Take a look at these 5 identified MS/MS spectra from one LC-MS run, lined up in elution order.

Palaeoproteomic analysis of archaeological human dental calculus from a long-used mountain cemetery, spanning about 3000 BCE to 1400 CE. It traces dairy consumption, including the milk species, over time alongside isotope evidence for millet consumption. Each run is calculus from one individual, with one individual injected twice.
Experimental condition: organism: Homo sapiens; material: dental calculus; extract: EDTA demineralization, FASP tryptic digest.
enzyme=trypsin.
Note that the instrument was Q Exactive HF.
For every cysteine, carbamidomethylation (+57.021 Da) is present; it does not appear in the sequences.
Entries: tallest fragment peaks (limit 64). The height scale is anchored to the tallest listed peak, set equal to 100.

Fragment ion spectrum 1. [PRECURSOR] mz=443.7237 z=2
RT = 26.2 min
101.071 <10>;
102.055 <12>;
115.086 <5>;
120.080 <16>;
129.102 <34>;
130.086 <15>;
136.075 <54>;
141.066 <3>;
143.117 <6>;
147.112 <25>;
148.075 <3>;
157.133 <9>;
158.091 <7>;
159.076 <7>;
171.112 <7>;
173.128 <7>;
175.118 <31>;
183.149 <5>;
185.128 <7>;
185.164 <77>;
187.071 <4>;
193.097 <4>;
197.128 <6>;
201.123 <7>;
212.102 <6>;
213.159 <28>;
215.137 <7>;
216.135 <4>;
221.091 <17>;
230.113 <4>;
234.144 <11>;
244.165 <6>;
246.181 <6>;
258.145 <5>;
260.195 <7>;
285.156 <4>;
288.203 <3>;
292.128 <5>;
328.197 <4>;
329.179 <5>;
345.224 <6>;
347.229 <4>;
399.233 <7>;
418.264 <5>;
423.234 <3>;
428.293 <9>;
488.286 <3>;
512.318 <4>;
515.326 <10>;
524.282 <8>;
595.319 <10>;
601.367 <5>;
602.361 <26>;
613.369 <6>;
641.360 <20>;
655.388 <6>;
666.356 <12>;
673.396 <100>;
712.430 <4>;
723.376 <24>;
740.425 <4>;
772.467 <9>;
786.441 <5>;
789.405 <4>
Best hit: YGAATFTR
Conf.: 95%
Mods: none
Mass error: -1.8 ppm
Bond coverage: 6 of 7
Peak labels: 120.080 F immonium | 136.075 Y immonium | 158.091 y1-NH3 | 175.118 y1 | 193.097 a2 | 221.091 b2 | 292.128 b3 | 423.234 y3 | 524.282 y4 | 595.319 y5 | 666.356 y6 | 723.376 y7

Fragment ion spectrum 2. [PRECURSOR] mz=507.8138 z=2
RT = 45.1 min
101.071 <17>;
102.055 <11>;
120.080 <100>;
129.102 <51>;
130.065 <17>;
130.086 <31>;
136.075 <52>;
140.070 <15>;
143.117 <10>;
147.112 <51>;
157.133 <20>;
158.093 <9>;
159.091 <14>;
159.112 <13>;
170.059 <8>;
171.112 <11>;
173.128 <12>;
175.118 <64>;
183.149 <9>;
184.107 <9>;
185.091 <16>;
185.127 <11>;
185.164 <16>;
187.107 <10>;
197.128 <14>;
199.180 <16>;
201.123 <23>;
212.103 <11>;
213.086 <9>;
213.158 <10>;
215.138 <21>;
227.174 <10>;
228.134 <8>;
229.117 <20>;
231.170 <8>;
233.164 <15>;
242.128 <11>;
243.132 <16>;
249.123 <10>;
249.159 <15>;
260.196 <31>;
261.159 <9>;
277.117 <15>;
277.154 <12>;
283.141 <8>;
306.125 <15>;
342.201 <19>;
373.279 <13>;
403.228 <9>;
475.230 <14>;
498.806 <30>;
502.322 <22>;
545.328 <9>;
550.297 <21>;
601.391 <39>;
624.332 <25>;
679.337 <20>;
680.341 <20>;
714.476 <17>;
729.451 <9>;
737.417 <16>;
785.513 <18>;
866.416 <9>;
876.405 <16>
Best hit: QTALVELLK
Conf.: 99%
Mods: none
Mass error: +0.9 ppm
Bond coverage: 7 of 8
Peak labels: 101.071 a1 | 102.055 E immonium | 129.102 y1-H2O | 130.086 y1-NH3 | 147.112 y1 | 212.103 b2-H2O | 213.086 b2-NH3 | 260.196 y2 | 283.141 b3-H2O | 342.201 int. LVE | 373.279 y3 | 498.806 precursor-H2O++ | 502.322 y4 | 601.391 y5 | 624.332 b6-H2O | 714.476 y6 | 737.417 b7-H2O | 785.513 y7

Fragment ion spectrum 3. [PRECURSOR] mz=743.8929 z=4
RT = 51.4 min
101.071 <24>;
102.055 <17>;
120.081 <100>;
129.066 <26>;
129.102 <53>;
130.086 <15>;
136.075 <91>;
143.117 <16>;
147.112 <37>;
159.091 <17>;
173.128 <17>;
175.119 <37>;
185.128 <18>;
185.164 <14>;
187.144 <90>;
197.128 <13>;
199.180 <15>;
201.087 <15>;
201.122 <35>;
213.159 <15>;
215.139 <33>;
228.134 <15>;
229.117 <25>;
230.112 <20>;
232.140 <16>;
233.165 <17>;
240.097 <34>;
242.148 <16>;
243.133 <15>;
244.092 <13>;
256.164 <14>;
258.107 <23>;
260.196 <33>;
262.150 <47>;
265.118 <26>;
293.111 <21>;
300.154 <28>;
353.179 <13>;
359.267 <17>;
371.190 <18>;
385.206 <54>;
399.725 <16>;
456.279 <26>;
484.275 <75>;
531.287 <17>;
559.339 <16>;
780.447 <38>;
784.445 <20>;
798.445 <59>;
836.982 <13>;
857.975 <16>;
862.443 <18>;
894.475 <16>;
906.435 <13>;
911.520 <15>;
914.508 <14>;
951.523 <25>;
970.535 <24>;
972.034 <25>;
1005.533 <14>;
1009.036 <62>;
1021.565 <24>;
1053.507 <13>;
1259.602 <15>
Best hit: EQLQDM[+15.9949]GLVDLFSPEKSKLPGIVAEGR
Conf.: 90%
Mods: oxidation on M6
Mass error: +3.4 ppm
Bond coverage: 12 of 26
Peak labels: 101.071 Q immonium | 102.055 a1 | 120.081 F immonium | 175.119 y1 | 230.112 a2 | 232.140 y2 | 240.097 b2-H2O | 258.107 b2 | 300.154 int. VAE | 353.179 b3-H2O | 371.190 b3 | 385.206 int. GLVD | 399.725 y8++ | 531.287 y5 | 784.445 y15++ | 798.445 y8 | 857.975 y16++ | 911.520 y9 | 914.508 y17++ | 972.034 y18++ | 1021.565 y19++

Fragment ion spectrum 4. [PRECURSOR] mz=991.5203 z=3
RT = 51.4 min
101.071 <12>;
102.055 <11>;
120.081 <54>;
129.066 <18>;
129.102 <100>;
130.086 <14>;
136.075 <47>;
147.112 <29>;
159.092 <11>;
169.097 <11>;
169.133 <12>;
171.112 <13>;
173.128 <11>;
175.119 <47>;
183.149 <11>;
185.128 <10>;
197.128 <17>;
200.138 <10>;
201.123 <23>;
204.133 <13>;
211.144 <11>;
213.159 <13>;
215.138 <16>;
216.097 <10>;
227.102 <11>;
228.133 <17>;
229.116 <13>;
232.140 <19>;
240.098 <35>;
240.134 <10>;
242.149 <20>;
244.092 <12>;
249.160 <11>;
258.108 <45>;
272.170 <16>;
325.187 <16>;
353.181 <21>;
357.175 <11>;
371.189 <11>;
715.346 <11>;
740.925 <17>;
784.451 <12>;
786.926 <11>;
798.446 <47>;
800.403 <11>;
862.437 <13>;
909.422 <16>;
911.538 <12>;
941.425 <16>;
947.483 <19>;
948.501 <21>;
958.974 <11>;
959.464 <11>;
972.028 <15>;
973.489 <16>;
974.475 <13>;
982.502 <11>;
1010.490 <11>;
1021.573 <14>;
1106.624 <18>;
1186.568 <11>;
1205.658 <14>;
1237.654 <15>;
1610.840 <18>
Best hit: EQLQDM[+15.9949]GLVDLFSPEKSKLPGIVAEGR
Conf.: 90%
Mods: oxidation on M6
Mass error: +2.2 ppm
Bond coverage: 13 of 26
Peak labels: 101.071 Q immonium | 102.055 a1 | 120.081 F immonium | 175.119 y1 | 232.140 y2 | 240.098 b2-H2O | 258.108 b2 | 353.181 b3-H2O | 357.175 int. LQD | 371.189 b3 | 740.925 y14++ | 784.451 y15++ | 798.446 y8 | 911.538 y9 | 948.501 y26+++ | 972.028 y18++ | 1021.573 y19++ | 1106.624 y21++ | 1205.658 y23-CH4SO++ | 1237.654 y23++

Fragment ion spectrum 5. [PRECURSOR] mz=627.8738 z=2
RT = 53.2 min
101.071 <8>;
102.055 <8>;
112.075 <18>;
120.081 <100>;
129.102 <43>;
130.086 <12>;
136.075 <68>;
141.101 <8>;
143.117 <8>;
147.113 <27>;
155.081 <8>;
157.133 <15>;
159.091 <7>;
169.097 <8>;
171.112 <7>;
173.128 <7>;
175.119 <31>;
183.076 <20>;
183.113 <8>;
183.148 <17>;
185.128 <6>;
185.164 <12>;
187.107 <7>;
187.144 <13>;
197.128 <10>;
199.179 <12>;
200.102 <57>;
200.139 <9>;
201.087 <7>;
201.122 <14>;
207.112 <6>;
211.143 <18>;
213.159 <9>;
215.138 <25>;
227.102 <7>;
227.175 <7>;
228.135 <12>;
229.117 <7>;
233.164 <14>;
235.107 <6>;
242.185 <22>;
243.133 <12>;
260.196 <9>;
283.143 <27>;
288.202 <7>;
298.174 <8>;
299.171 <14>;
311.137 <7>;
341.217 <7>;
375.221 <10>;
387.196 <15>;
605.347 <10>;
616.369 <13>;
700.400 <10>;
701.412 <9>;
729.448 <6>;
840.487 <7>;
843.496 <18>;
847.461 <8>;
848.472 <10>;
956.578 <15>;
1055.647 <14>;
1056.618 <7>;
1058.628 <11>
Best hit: AQVLNLLQDLK
Conf.: 99%
Mods: none
Mass error: -1.0 ppm
Bond coverage: 8 of 10
Peak labels: 101.071 Q immonium | 129.102 y1-H2O | 130.086 y1-NH3 | 147.113 y1 | 183.076 b2-NH3 | 200.102 b2 | 242.185 y2-H2O | 260.196 y2 | 299.171 b3 | 341.217 int. QVL | 375.221 y3 | 616.369 y5 | 729.448 y6 | 843.496 y7 | 956.578 y8 | 1055.647 y9